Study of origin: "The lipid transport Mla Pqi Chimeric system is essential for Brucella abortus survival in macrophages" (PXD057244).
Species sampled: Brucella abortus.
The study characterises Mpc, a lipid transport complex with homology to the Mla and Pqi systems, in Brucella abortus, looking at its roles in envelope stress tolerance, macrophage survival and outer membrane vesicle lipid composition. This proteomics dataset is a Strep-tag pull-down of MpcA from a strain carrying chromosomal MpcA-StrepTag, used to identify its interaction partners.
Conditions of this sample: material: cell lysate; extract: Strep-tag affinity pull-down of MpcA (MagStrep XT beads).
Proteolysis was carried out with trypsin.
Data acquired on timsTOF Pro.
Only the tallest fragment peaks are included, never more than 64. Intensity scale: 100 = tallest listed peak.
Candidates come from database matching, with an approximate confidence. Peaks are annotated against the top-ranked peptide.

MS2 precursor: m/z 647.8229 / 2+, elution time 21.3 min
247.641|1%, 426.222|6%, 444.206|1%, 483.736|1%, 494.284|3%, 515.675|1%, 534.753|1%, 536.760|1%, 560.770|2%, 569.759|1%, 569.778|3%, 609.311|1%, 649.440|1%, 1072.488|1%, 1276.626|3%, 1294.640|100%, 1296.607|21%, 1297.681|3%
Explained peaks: 494.284 (y3 +YRR), 609.311 (y4 +D), 426.222 (y6++ +IE), 483.736 (y7++ +D), 569.778 (y9++ +AT), 444.206 (b5), 560.770 (b10++), 1294.640 (prec)
Assignment: GVATDIEDYRR
Confidence: 0.90
Modified residues: none
Precursor mass error: -0.1 ppm
Protein match: Transcriptional regulator, AsnC family (BruAb2_0459, Q578Q2)
Residues: 112-122
Taxon: Brucella abortus